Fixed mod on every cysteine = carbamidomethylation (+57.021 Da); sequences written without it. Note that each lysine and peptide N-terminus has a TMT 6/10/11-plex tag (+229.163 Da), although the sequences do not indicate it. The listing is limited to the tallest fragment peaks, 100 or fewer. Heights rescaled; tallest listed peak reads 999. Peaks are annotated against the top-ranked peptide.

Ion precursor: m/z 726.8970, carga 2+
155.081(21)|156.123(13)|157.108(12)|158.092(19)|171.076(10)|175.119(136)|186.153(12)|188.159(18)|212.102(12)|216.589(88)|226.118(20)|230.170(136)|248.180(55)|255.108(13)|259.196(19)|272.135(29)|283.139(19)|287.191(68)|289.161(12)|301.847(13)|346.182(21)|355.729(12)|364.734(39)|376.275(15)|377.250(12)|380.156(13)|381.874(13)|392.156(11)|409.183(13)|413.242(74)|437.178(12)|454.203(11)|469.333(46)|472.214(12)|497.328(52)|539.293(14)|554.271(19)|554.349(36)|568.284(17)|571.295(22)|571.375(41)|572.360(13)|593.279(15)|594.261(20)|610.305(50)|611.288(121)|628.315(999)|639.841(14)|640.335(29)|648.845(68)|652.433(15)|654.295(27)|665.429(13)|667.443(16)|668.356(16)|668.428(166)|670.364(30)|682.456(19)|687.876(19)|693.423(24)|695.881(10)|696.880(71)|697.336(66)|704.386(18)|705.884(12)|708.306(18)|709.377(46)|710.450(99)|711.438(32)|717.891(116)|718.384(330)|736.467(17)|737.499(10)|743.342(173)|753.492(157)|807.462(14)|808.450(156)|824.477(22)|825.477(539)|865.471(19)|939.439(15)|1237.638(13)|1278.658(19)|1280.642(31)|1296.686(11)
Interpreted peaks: 155.08 GP internal, 157.11 y1-H2O, 158.09 y1-NH3, 175.12 y1, 226.12 PQ internal, 230.17 tag ion, 259.20 a1, 272.14 y2-NH3, 283.14 GPQ internal, 287.19 b1, 289.16 y2, 346.18 y3, 413.24 b6 2+, 469.33 a3, 497.33 b3, 539.29 PIGRN[Deamidated] internal, 554.27 y5-NH3, 554.35 b4, 571.30 y5, 611.29 y6-NH3, 628.32 y6, 639.84 b11 2+, 682.46 a5, 693.42 b5-NH3, 710.45 b5, 717.89 p-H2O 2+, 718.38 p-NH3 2+, 743.34 y7, 807.46 b6-H2O, 808.45 b6-NH3, 825.48 b6, 865.47 b7-NH3, 939.44 y9-NH3
Peptide candidates: {"GPIGRN[Deamidated]GPQGNR": "99%"}
Elemental formula: C57[13C]4H102N21[15N]O19
Cleavages seen: 9 of 11
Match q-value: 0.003
Neutral mass: 1451.779 Da

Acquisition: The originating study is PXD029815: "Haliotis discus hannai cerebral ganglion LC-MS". The sample material stems from Haliotis discus hannai. Conditions of this sample: run type: fraction series; material: cerebral ganglion; time of day: 00:00 (group D) and 12:00 (group L) mixed in TMT set. The proteins were cleaved with trypsin. The measurements used LTQ FT as the mass spectrometer and HCD for fragmentation.